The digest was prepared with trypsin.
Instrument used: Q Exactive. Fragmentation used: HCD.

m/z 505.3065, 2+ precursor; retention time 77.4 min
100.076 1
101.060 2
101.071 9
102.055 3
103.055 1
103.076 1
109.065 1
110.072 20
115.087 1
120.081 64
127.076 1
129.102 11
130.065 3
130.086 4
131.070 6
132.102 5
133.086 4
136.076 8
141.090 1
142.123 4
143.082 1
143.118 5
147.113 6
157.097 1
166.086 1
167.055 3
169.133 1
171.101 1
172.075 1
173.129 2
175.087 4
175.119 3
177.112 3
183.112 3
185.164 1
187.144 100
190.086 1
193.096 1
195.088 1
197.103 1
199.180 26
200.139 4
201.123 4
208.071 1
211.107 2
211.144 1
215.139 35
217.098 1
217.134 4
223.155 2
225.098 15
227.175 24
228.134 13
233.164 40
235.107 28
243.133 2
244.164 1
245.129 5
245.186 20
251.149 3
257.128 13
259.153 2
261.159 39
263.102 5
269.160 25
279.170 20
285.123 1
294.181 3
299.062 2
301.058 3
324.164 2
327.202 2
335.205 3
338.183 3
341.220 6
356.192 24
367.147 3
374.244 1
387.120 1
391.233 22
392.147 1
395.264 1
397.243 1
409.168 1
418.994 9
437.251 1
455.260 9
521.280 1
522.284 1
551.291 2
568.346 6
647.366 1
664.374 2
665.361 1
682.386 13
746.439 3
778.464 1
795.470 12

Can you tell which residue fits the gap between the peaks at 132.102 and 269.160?
Difference 137.058, in line with histidine (H) (residue mass 137.059).

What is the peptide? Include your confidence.
TLLNLVSHL (confidence 99%)

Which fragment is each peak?
132.102 (y1), 269.160 (y2), 356.192 (y3), 455.260 (y4), 228.134 (y4^2), 568.346 (y5), 682.386 (y6), 795.470 (y7), 215.139 (b2), 251.149 (y2-H2O), 338.183 (y3-H2O), 437.251 (y4-H2O), 664.374 (y6-H2O), 665.361 (y6-NH3), 187.144 (a2), 324.164 (internal VSH), 327.202 (internal NLV), 341.220 (internal LLN), 110.072 (imm. H)